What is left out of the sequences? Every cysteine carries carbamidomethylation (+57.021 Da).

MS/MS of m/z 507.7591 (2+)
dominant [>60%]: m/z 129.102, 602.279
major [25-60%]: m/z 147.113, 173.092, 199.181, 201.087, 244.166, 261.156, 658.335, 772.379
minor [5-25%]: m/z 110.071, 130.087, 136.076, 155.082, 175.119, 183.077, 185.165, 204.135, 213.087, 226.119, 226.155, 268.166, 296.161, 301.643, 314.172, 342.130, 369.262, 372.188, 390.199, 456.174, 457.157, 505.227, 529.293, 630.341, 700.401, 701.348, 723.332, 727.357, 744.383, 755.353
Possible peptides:
* EAIVPDENK | 0.99
Modified residues: none
Explained intensity: 54%
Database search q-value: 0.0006
Organism: Fusobacterium nucleatum
Precursor neutral mass: 1013.504 Da
Residues the ladder does not order: E1-A2
What each peak is:
  129.102 y1-H2O
  130.087 y1-NH3
  147.113 y1
  173.092 a2
  183.077 b2-H2O
  201.087 b2
  213.087 internal PD
  261.156 y2
  296.161 b3-H2O
  301.643 y5²⁺
  314.172 b3
  342.130 internal PDE
  372.188 y3-H2O
  390.199 y3
  456.174 internal PDEN
  505.227 y4
  602.279 y5
  701.348 y6

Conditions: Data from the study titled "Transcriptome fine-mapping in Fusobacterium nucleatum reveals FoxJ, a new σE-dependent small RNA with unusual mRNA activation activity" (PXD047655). Sample organism: Fusobacterium nucleatum subsp. nucleatum ATCC 23726. Sample conditions: strain: ATCC 23726; material: cells; genome: NZ_CP028109.1. Digestion protease: trypsin. Note that the data were acquired on Orbitrap Fusion with HCD fragmentation.